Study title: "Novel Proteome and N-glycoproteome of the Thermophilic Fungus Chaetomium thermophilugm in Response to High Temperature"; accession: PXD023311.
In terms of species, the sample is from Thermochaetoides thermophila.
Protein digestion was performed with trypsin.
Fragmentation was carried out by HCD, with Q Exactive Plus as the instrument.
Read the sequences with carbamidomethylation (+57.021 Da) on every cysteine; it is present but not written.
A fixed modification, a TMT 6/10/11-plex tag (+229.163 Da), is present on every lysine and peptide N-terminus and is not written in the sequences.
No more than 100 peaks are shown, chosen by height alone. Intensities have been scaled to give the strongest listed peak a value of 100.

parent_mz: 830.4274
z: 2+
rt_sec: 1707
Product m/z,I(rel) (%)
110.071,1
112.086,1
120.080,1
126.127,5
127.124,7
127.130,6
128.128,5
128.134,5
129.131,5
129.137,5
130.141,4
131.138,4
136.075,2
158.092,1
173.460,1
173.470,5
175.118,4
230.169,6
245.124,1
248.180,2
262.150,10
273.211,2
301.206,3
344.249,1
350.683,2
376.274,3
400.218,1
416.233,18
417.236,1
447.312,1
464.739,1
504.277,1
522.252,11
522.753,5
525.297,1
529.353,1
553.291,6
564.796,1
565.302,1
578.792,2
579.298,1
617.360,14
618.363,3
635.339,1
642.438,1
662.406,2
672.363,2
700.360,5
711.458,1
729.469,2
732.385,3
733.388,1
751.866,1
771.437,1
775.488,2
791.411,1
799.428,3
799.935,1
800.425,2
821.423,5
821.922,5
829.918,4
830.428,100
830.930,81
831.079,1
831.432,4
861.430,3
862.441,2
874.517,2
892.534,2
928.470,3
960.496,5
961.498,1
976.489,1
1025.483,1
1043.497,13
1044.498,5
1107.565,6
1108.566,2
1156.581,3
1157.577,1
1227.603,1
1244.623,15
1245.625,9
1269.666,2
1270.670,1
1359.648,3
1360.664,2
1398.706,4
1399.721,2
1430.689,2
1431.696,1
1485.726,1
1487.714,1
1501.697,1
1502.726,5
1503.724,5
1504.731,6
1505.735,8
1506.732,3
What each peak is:
  175.12 y1
  262.15 y2
  504.28 y4
  617.36 y5
  732.39 y6
  861.43 y7
  960.50 y8
  1107.57 y9
  1244.62 y10
  1359.65 y11
  301.21 b1
  416.23 b2
  553.29 b3
  700.36 b4
  799.43 b5
  928.47 b6
  464.74 b6^2
  1043.50 b7
  522.25 b7^2
  1156.58 b8
  578.79 b8^2
  1269.67 b9
  635.34 b9^2
  1398.71 b10
  1485.73 b11
  158.09 y1-NH3
  245.12 y2-NH3
  1227.60 y10-NH3
  1025.48 b7-H2O
  273.21 a1
  525.30 a3
  672.36 a4
  771.44 a5
  821.42 prec-H2O^2
  830.43 prec^2
  110.07 imm H
  112.09 imm R-NH3
  120.08 imm F
  230.17 cleaved tag
  126.13 reporter ion
  127.12 reporter ion
  127.13 reporter ion
  128.13 reporter ion
  128.13 reporter ion
  129.13 reporter ion
  129.14 reporter ion
  130.14 reporter ion
  131.14 reporter ion
  417.24 b2 M+1
  522.75 b7^2 M+1
  579.30 b8^2 M+1
  618.36 y5 M+1
  733.39 y6 M+1
  800.43 b5 M+1
  821.92 prec-H2O^2 M+1
  830.93 prec^2 M+1
  831.43 prec^2 M+2
  862.44 y7 M+1
  961.50 y8 M+1
  1044.50 b7 M+1
  1108.57 y9 M+1
  1157.58 b8 M+1
  1245.63 y10 M+1
  1270.67 b9 M+1
  1399.72 b10 M+1
Top hit: ADHFVEDILESR - almost certain, 99%
Bond coverage: 11 of 11
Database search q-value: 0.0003
Source protein: glycine--tRNA ligase (CTHT_0023340, G0S4S3)
Protein positions: 108-119
Species: Chaetomium thermophilum
Measured neutral mass: 1658.840 Da
Order not shown by the fragments: none